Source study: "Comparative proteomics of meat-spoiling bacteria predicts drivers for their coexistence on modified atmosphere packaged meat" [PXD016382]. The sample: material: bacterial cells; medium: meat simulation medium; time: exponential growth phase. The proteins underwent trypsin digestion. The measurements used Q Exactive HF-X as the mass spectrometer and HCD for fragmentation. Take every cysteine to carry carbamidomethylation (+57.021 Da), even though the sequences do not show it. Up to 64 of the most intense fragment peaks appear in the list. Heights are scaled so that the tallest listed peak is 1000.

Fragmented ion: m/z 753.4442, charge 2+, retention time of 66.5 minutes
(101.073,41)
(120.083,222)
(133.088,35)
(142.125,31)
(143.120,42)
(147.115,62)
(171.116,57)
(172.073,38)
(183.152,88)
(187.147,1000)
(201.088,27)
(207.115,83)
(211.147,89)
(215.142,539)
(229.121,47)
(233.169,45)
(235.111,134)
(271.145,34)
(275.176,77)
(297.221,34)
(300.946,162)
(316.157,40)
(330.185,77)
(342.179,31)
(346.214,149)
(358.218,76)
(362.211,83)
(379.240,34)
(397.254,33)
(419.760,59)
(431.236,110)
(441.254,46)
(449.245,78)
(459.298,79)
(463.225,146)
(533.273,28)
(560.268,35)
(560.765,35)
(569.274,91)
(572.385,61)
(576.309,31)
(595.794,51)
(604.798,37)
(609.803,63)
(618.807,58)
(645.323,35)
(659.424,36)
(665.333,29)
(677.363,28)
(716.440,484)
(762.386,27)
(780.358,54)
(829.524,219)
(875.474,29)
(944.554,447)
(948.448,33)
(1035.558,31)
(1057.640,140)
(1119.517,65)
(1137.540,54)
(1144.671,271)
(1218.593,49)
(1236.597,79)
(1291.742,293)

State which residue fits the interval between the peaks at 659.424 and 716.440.
The step is 57.016; glycine (G) has residue mass 57.021 and matches it.

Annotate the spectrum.
120.08 (Imm-F); 143.12 (int(IG-CO)); 147.12 (y1+); 171.12 (int(IG)); 187.15 (a2+); 207.12 (int(FS-CO)); 215.14 (b2+); 229.12 (int(LD)); 235.11 (int(FS)); 275.18 (y3+); 316.16 (int(SLD)); 346.21 (y4+); 362.21 (b3+); 431.24 (b4-H2O+); 449.25 (b4+); 459.30 (y5+); 463.23 (int(FSLD)); 572.39 (y6+); 659.42 (y7+); 677.36 (b6+); 716.44 (y8+); 829.52 (y9+); 944.55 (y10+); 1057.64 (y11+); 1144.67 (y12+); 1291.74 (y13+)

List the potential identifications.
1) TIFSLDIGSLIAGAK | 99%

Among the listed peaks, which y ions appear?
y1, y3, y4, y5, y6, y7, y8, y9, y10, y11, y12 and y13.

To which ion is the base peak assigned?
m/z 187.147, ion a2+, the first 2 residues (TI), charge 1+, minus CO.

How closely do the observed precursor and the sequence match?
The theoretical value, m/z 753.4323, yields a relative error of +15.8 ppm.